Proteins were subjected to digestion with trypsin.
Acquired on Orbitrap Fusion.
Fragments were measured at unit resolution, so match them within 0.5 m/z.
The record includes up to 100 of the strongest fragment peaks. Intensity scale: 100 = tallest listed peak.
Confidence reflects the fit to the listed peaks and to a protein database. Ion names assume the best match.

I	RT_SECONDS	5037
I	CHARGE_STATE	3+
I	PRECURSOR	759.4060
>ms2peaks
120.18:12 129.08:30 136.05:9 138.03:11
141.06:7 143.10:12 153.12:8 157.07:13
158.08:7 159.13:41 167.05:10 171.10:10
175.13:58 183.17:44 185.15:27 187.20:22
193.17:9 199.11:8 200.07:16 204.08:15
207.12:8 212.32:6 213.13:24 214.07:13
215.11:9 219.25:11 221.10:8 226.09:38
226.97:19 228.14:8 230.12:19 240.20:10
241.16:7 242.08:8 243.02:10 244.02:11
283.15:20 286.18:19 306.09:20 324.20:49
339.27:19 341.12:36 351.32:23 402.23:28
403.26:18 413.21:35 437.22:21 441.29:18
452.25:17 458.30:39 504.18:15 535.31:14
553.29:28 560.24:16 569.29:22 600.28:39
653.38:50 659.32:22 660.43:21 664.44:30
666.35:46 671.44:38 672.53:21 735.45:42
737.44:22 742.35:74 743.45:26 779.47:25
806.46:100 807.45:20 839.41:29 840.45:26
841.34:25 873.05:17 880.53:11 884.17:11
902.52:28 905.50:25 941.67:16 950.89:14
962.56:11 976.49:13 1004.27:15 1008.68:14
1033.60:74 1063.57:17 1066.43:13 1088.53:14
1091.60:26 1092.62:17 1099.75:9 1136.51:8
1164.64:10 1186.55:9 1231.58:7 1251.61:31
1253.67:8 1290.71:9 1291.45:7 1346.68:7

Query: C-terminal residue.
Arginine (R)

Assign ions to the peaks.
y_1	175.13
y_4	458.30
y_8	902.52
y_10	1088.53
b_4	560.24
b_5	659.32
b_6	806.46
b_7	905.50
b_8	962.56
b_9	1091.60
y_1-18	157.07
y_4-17	441.29
b_2-18	286.18
a_1	129.08
immonium F	120.18
b_6 13C	807.45
b_9 13C	1092.62

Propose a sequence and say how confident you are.
RFQQVFVGEPSVEDTVGILR
Est. probability: 99%

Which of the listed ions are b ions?
b4, b5, b6, b7, b8 and b9.

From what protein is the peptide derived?
Chaperone protein ClpB (clpB, I7G296), residues 333 to 352.

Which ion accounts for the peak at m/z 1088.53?
m/z 1088.53 is labelled y_10, which refers to the last 10 residues (SVEDTVGILR), charge 1+.